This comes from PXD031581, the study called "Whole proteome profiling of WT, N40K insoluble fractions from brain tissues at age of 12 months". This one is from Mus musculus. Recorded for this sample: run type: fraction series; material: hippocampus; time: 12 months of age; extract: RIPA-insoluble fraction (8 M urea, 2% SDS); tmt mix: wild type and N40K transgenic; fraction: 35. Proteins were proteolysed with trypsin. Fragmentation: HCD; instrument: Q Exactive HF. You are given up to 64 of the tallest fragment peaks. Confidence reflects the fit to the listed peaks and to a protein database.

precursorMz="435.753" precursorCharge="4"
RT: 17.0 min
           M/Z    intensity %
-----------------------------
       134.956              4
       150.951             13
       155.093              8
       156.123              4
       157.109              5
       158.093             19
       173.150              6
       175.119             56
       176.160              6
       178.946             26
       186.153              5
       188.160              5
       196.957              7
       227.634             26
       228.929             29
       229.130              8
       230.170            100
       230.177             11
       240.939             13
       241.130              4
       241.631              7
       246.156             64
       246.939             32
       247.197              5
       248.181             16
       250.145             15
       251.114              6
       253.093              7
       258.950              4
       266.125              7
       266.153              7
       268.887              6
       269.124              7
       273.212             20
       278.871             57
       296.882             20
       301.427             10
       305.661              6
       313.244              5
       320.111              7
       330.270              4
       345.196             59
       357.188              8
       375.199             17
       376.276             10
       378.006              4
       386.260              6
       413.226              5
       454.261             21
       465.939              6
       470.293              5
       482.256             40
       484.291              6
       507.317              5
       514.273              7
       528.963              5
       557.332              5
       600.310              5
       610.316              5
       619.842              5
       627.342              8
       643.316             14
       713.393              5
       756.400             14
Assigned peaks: y1 at 175.119, y2 at 246.156, y3 at 375.199, y4++ at 266.153, y9+++ at 465.939, b1 at 345.196, b2 at 482.256, b2++ at 241.631, b3 at 610.316, b3++ at 305.661, b4++ at 484.291, y1-H2O at 157.109, y1-NH3 at 158.093, y2-NH3 at 229.130, y3-H2O at 357.188, y4-NH3 at 514.273, y5-NH3 at 643.316, y6-NH3 at 756.400, y7-NH3++ at 557.332, a2 at 454.261, cleaved tag at 230.170
Possible peptides:
#1 (+229.16)-DHQK(+229.16)LEREAR - 99%
Calculated mass: 1738.9844 Da
Share of listed intensity explained: 51%
Neutral mass: 1738.983 Da
Residues whose order the peaks leave open: L5-E6